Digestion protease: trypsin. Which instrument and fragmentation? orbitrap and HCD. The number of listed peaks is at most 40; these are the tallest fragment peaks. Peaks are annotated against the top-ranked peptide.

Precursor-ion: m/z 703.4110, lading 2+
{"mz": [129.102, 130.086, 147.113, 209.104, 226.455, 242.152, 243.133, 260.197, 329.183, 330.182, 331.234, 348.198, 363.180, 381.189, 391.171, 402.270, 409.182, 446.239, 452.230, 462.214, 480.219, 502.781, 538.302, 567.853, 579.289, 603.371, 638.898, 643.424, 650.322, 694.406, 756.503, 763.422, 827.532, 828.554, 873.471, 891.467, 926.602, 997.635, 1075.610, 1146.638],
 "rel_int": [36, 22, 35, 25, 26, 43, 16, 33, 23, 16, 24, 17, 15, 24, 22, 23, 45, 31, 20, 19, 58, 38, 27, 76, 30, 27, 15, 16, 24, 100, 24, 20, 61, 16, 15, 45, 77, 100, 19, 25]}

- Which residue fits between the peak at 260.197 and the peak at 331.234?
  The gap comes to 71.037. The residue that fits is alanine (A), residue mass 71.037.

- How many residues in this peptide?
  Length: 14 residues.

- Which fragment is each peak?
  y1 +K 147.113; y2 +L 260.197; y3 +A 331.234; y4 +A 402.270; y6 +QI 643.424; y7 +L 756.503; y8 +A 827.532; y9 +V 926.602; y10 +A 997.635; y11 2+ +H 567.853; y12 2+ +A 603.371; y13 2+ +A 638.898; b4 409.182; b5 +A 480.219; b6 +V 579.289; b7 +A 650.322; b8 +L 763.422; b9 +Q 891.467; b9 2+ 446.239; b10 2+ +I 502.781; b11 2+ +A 538.302; b12 +A 1146.638; y1-H2O 129.102; y1-NH3 130.086; b4-H2O 391.171; b5-H2O 462.214; b9-H2O 873.471; a4 381.189; precursor-H2O 2+ 694.406; int. AH 209.104; int. LQ 242.152

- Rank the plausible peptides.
  * EAAHAVALQIAALK [99%]

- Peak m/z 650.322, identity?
  The peak at m/z 650.322 is the ion b7, which here means the first 7 residues (EAAHAVA), charge 1+.

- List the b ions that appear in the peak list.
  b4, b5, b6, b7, b8, b9, b10, b11 and b12.